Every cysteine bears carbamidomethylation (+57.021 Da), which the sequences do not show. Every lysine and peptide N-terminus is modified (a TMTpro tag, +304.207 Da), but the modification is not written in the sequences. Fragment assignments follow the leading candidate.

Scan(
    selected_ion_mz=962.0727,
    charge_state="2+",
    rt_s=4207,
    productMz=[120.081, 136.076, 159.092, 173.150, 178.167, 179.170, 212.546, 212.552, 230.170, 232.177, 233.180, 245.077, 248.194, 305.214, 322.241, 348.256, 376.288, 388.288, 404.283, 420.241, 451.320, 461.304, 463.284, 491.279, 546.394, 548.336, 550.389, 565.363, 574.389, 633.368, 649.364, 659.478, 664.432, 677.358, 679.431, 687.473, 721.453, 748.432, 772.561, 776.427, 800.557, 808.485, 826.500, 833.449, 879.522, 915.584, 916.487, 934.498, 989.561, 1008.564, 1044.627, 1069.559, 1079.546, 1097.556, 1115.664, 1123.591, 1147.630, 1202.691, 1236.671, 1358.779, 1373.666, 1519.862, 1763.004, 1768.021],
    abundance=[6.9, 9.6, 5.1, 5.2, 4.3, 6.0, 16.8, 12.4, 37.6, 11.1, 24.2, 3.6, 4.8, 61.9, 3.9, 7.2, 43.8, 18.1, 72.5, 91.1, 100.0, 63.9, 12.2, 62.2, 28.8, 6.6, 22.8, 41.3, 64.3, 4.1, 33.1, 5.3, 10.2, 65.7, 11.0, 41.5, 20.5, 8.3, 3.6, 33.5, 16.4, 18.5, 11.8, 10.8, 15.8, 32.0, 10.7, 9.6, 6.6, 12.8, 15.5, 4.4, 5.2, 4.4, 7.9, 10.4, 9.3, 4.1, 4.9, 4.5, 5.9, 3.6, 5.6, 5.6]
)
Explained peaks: 245.077 is internal DE, 305.214 is whole tag, 376.288 is a1, 404.283 is b1, 451.320 is y1, 461.304 is b2, 546.394 is a3, 548.336 is y2-NH3, 565.363 is y2, 574.389 is b3, 659.478 is a4, 664.432 is y3, 687.473 is b4, 721.453 is y4, 772.561 is a5, 800.557 is b5, 808.485 is y5, 879.522 is y6, 915.584 is b6, 1008.564 is y7, 1044.627 is b7, 1115.664 is b8, 1123.591 is y8, 1202.691 is b9, 1236.671 is y9, 1358.779 is b11, 1519.862 is y12
Ranking:
1) VGILLDEASGVNK [0.99]
Mods: only the fixed ones
Calculated monoisotopic mass: 1922.1334 Da
Mass error: -1.3 ppm
Cleavages seen: 12 of 12
From protein: Exosome complex component 10 (Exosc10, D4A1X2)
Location: 124-136
Neutral mass: 1922.131 Da

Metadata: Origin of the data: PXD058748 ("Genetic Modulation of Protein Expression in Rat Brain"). Sample from Rattus norvegicus. Recorded for this sample: material: whole brain. Protein digestion was performed with trypsin. Note that the data were acquired on Orbitrap Fusion with HCD fragmentation.